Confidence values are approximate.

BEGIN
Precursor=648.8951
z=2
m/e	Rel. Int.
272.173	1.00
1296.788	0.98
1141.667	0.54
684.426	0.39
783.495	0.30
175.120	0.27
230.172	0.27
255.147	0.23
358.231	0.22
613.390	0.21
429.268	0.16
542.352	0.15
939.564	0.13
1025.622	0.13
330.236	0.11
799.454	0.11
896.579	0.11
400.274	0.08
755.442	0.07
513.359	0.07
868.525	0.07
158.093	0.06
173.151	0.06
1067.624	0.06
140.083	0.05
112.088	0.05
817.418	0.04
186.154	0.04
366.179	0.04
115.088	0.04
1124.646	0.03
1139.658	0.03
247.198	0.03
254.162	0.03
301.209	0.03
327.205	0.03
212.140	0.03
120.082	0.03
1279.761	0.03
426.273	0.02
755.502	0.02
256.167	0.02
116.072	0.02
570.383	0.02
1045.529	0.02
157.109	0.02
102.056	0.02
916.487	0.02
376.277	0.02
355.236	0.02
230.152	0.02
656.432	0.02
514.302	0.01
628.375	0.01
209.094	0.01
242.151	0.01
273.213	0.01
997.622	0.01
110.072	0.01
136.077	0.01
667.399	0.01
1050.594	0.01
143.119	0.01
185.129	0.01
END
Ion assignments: 175.120 -> y_1 +R, 272.173 -> y_2 +P, 514.302 -> y_4 +IE, 755.442 -> y_7 +AAV, 868.525 -> y_8 +L, 939.564 -> y_9 +A, 358.231 -> b_1 +(+229.16)-Q, 429.268 -> b_2 +A, 542.352 -> b_3 +L, 613.390 -> b_4 +A, 684.426 -> b_5 +A, 783.495 -> b_6 +V, 896.579 -> b_7 +I, 1025.622 -> b_8 +E, 157.109 -> y_1-H2O, 158.093 -> y_1-NH3, 254.162 -> y_2-H2O, 255.147 -> y_2-NH3, 667.399 -> b_5-NH3, 330.236 -> a_1, 656.432 -> a_5, 755.502 -> a_6, 997.622 -> a_8, 1296.788 -> p, 185.129 -> internal AL, 242.151 -> internal AAV, 256.167 -> internal ALA, 327.205 -> internal ALAA, 355.236 -> internal LAAV, 102.056 -> imm. E, 112.088 -> imm. R-NH3, 230.172 -> intact tag
Putative peptide: (+229.16)-QALAAVIEPR, 0.99
Calculated mass: 1295.7764 Da | Share of listed intensity explained: 77% | Bond coverage: 9 of 9 | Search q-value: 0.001 | From protein: Cell division protein FtsA (ftsA, Q0K6M8) | Position in protein: 290-299 | Precursor neutral mass: 1295.776 Da | Residues whose order the peaks leave open: none

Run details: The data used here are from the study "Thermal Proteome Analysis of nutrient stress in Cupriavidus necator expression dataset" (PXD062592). Biological source: Cupriavidus necator H16. The digesting enzyme was trypsin. Note that the instrument was Q Exactive. Fragment m/z values are singly charged equivalents where a charge could be assigned, and as recorded otherwise.